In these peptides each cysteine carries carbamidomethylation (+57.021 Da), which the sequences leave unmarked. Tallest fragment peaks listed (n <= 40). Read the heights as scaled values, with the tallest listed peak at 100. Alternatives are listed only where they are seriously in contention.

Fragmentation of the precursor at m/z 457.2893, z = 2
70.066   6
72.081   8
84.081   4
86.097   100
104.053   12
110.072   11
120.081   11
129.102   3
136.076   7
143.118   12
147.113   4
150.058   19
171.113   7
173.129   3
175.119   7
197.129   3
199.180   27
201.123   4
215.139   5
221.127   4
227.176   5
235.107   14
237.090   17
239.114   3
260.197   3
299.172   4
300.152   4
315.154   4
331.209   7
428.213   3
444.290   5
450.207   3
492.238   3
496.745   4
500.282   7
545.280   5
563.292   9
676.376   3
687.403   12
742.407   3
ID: LINAIELK - 0.90
Modifications: none
Intensity explained: 44%
Taxon: Mus musculus
Precursor neutral mass: 912.564 Da
Assignments: 84.081 -> imm(K-NH3), 86.097 -> imm(L/I), 129.102 -> y1-H2O, 147.113 -> y1, 199.180 -> a2, 227.176 -> b2, 260.197 -> y2, 299.172 -> INA internal, 428.213 -> NAIE internal, 687.403 -> y6

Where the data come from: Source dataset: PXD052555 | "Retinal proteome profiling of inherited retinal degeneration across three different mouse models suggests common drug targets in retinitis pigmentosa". The analysed material came from Mus musculus. Conditions of this sample: material: retina; genotype: Pde6b rd10 homozygous; health: retinitis pigmentosa model; time: postnatal day 38; setting: dark rearing to postnatal day 28, then cyclic light rearing for 9 days; sex: male. Cleavage enzyme: trypsin. Acquired on Q Exactive with HCD.